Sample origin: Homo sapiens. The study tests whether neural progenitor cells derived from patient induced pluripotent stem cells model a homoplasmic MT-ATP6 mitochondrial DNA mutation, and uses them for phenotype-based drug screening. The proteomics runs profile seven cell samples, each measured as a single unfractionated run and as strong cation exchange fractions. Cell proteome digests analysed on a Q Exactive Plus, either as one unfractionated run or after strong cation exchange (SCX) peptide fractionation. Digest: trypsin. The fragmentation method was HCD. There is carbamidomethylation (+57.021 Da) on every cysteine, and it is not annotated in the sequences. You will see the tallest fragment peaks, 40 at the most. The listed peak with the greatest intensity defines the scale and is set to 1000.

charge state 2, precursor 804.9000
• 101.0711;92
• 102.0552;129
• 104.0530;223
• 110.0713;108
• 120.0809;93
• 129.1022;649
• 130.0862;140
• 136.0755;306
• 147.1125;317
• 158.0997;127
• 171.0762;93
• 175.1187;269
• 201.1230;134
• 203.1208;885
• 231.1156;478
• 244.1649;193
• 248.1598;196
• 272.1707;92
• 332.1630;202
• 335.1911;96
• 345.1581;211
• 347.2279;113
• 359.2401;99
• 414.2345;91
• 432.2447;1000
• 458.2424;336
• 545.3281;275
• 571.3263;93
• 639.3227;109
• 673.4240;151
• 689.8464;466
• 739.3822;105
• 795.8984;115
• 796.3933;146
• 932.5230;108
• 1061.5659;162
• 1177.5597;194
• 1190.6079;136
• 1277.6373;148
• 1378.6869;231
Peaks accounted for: imm Q = 101.07 | imm E = 102.06 | imm M = 104.05 | y1-H2O = 129.10 | y1-NH3 = 130.09 | y1 = 147.11 | internal-VT = 201.12 | a2 = 203.12 | b2 = 231.12 | y2 = 248.16 | b3 = 332.16 | y3 = 335.19 | y4-H2O = 414.23 | y4 = 432.24 | y5 = 545.33 | y11²⁺ = 639.32 | y6 = 673.42 | y12²⁺ = 689.85 | y13²⁺ = 739.38 | precursor-H2O²⁺ = 795.90 | precursor-NH3²⁺ = 796.39 | y8 = 932.52 | y9 = 1061.57 | b10 = 1177.56 | y10 = 1190.61 | y11 = 1277.64 | y12 = 1378.69
Best hit: MVTSEEQMKLPSTK
Probability: 99%
Close rivals: n/a
Calculated monoisotopic mass: 1607.7899 Da
Error: -2.8 ppm
Share of listed intensity explained: 77%
Backbone bonds with an ion: 12 of 13
Measured neutral mass: 1607.785 Da
Order not shown by the fragments: Q7-M8